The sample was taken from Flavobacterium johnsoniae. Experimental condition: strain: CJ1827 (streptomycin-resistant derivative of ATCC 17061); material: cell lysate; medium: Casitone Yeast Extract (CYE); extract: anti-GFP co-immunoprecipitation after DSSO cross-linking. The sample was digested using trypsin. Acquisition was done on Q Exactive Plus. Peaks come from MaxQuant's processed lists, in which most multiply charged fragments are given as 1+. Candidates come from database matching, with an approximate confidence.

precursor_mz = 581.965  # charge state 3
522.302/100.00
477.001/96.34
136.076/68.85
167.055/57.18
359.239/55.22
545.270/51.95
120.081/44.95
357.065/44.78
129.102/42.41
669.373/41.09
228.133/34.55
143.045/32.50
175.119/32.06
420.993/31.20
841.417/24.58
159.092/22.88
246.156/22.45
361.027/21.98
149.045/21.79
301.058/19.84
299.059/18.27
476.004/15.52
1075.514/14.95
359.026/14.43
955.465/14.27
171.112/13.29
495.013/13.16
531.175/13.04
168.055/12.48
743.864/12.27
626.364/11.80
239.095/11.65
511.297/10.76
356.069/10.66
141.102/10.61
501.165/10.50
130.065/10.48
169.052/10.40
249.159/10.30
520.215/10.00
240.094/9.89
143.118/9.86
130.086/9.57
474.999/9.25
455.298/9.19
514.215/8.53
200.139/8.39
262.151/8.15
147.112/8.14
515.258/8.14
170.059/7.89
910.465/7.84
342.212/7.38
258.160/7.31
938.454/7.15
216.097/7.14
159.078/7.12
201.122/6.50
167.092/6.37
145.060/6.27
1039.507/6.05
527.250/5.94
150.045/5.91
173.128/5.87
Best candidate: KVNLGNYND[Carbamidomethyl]FYIAR
Assignment confidence: probable, 90%
Modified residues: carbamidomethylation on D9 | Share of listed intensity explained: 34% | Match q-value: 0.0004 | From protein: Dipeptidyl-peptidase-4 (SAMN05444388_101522, A0A1M5GQZ5) | Position in protein: 264-277 | Order not fixed by the main ion series: K1-N3, G5-N6
Fragment ions: 175.119 [y1], 246.156 [y2], 359.239 [y3], 522.302 [y4], 669.373 [y5], 841.417 [y6], 955.465 [y7], 342.212 [b3], 455.298 [b4], 626.364 [b6], 1075.514 [b9], 120.081 [imm. F], 136.076 [imm. Y]